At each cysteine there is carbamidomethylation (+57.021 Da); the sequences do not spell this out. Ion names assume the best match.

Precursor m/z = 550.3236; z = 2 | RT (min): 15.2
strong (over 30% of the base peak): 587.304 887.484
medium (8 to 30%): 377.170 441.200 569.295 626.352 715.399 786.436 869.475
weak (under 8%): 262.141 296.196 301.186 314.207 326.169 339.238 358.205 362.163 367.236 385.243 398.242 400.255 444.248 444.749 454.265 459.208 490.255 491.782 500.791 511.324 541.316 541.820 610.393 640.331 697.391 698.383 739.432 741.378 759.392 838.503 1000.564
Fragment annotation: 587.304: y5, 887.484: y8, 786.436: y7, 715.399: y6, 441.200: internal PLDD, 569.295: y5-H2O, 377.170: y3, 869.475: y8-H2O, 444.749: y8^2+i, 444.248: y8^2, 500.791: y9^2, 1000.564: y9, 367.236: b4-H2O, 262.141: y2, 490.255: y4, 454.265: internal KPLD, 697.391: y6-H2O, 838.503: b8, 339.238: internal KPL, 326.169: internal PLD, 698.383: y6-NH3, 296.196: b3-H2O, 314.207: b3, 358.205: y6^2, 301.186: internal TAK, 491.782: y9-H2O^2, 541.316: precursor-H2O^2, 610.393: b6, 385.243: b4, 398.242: internal TAKP
Suggested sequence: VITAKPLDDK, probability 99%
PTMs: none; Molecular formula: C49H86N12O16; Calculated monoisotopic mass: 1098.6285 Da; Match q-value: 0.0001; Order not fixed by the main ion series: D9-K10

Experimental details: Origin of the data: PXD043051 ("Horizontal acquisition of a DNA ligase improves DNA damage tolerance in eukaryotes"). The sample originates from Adineta vaga. The sample: material: whole animal soluble protein extract. Protease for the digest: trypsin. The peptides were measured on timsTOF Pro.